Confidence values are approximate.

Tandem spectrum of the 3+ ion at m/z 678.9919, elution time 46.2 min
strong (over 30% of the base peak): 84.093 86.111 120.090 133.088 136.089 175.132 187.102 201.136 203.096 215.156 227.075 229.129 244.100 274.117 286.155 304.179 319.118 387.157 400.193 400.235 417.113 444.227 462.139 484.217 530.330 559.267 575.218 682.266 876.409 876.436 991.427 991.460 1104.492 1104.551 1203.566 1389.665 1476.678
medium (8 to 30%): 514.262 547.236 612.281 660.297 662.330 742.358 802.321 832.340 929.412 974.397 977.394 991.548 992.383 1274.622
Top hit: GNNLC(+57.02)ALSGC(+57.02)TTTNGQNPR
Confidence: 60%
Lower-ranked matches: none
What each peak is:
  286.155 y5(2+)
  444.227 y8(2+)
  514.262 y4
  1476.678 y14

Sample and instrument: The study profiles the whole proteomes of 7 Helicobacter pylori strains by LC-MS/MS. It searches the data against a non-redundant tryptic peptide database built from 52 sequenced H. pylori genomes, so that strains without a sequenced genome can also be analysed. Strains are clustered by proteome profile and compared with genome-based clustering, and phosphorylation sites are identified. Experimental condition: organism: Helicobacter pylori. The sample was digested using trypsin.